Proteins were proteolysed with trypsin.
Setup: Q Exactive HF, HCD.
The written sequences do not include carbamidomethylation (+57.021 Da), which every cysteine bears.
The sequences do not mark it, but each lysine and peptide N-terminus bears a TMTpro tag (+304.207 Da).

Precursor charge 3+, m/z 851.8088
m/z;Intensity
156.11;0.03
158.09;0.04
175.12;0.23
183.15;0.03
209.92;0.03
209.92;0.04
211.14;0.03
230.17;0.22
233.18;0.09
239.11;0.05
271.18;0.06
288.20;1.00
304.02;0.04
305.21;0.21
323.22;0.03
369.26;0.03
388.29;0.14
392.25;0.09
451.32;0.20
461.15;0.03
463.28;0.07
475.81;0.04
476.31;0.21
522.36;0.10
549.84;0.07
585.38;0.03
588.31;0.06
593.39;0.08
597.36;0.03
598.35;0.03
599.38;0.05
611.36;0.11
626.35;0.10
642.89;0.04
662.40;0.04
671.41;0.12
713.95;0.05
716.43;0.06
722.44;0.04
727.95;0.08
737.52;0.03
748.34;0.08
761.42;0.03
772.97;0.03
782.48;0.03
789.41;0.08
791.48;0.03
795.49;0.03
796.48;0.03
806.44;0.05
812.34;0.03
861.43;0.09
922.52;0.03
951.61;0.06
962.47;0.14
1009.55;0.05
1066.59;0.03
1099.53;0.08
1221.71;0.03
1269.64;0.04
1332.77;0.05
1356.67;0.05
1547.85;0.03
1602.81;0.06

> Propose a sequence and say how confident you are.
KVDFVSGLHTLCGAGDIR
Reliability: 99%

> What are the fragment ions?
158.09 [y1-NH3+], 175.12 [y1+], 239.11 [internal HT], 271.18 [y2-NH3+], 288.20 [y2+], 305.21 [whole tag], 369.26 [b1++], 476.31 [b3++], 549.84 [b4++], 588.31 [y6+], 599.38 [b5++], 642.89 [b6++], 662.40 [b7-H2O++], 671.41 [b7++], 727.95 [b8++], 737.52 [b1+], 748.34 [y7+], 796.48 [b9++], 861.43 [y8+], 951.61 [b3+], 962.47 [y9+], 1099.53 [y10+], 1269.64 [y12+], 1356.67 [y13+], 1602.81 [y15+]

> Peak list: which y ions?
y1, y2, y6, y7, y8, y9, y10, y12, y13 and y15.

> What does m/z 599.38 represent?
The ion b5++ gives the peak at m/z 599.38; it corresponds to the first 5 residues (KVDFV), charge 2+.

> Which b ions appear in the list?
b1, b3, b4, b5, b6, b7, b8 and b9.

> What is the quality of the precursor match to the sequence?
The expected m/z is 851.8083, making the error +0.6 ppm.